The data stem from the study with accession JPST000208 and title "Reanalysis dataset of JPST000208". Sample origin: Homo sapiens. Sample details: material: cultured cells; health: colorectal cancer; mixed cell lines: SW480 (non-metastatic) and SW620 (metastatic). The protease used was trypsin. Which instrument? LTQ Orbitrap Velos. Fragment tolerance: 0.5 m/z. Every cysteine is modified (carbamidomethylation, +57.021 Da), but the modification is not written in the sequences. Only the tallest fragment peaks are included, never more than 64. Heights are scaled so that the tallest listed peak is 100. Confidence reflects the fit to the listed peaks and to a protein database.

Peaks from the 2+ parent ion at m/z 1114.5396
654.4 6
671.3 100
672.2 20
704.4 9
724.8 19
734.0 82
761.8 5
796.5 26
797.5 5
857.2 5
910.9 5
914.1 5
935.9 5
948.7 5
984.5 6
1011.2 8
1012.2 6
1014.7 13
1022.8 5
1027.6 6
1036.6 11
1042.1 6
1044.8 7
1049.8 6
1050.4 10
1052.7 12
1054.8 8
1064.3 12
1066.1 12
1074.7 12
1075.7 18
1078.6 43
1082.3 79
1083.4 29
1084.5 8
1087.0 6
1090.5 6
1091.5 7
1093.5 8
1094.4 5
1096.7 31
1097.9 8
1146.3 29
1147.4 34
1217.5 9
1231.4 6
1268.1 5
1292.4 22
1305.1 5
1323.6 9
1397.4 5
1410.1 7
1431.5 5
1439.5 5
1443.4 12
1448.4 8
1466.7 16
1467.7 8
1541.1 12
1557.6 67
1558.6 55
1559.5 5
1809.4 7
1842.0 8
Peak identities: 671.3: y5; 914.1: y7 +QD; 1011.2: y8 +P; 1082.3: y9 +A; 1466.7: y12 +IRD; 734.0: y12^2; 1014.7: y17^2; 1146.3: b10; 1217.5: b11 +A; 1557.6: b14 +PQD; 1064.3: y9-18; 724.8: y12-18^2; 857.2: b8-18; 672.2: y5 13C; 1012.2: y8 13C; 1083.4: y9 13C; 1467.7: y12 13C; 1558.6: b14 13C
Proposed sequence: LSPFMADIRDAPQDFHPDR
Confidence: probable
Competing matches: n/a
Molecular formula: C98H146N28O30S
Theoretical neutral mass: 2227.0480 Da
Matched intensity: 55%
Bond coverage: 6 of 18
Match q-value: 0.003
Protein match: Filamin-A (FLNA, P21333)
Organism: Homo sapiens
Neutral mass: 2227.065 Da
Order not shown by the fragments: L1-S2, P3-D7, I8-D10, Q13-D14, F15-R19